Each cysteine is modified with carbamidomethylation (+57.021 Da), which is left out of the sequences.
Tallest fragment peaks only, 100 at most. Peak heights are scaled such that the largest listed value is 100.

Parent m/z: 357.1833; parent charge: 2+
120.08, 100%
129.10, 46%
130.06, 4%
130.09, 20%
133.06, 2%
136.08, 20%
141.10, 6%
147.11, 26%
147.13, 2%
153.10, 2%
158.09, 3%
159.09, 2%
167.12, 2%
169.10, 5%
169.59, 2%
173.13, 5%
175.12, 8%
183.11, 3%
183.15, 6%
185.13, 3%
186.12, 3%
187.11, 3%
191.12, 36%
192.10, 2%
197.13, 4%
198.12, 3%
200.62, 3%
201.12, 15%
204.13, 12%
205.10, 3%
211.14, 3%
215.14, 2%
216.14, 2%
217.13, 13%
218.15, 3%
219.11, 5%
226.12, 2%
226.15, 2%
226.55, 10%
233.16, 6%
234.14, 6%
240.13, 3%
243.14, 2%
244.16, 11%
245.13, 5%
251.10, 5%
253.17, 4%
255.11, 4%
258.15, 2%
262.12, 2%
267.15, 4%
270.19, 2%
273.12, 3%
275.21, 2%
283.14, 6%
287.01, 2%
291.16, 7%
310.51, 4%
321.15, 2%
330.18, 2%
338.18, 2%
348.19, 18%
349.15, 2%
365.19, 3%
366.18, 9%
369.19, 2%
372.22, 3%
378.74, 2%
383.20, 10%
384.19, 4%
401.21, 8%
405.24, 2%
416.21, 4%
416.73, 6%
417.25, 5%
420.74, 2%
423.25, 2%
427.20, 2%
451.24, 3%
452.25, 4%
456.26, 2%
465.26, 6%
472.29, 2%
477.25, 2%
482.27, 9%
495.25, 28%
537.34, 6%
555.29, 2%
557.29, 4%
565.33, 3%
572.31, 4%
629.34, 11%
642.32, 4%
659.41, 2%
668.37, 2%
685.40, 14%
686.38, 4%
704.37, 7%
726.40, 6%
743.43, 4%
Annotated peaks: 147.11: y1 +K | 234.14: y2 +S | 291.16: y3 +G | 348.19: y4 +G | 495.25: y5 +F | 642.32: y6 +F | 219.11: b2 +AF | 366.18: b3 +F | 129.10: y1-H2O | 130.09: y1-NH3 | 216.14: y2-H2O | 330.18: y4-H2O | 477.25: y5-H2O | 191.12: a2 | 338.18: a3 | 262.12: int(FGG) | 349.15: int(FGGS) | 120.08: Imm-F
Candidates:
* AFFGGSK [99%]
Mods: none
Theoretical neutral mass: 712.3544 Da
Precursor mass error: -3.3 ppm
Matched intensity: 46%
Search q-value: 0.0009
Source protein: Membrane-associated Zn-dependent protease (Ferpe_0697, H9UBC7)
Residues: 391-397
Observed mass: 712.352 Da

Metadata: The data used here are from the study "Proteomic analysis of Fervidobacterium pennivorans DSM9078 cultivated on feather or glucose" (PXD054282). Sample from Fervidobacterium pennivorans DSM 9078. Sample details: strain: DSM 9078; genome: CP003260. Digested with trypsin. The instrument used was Orbitrap Exploris 480.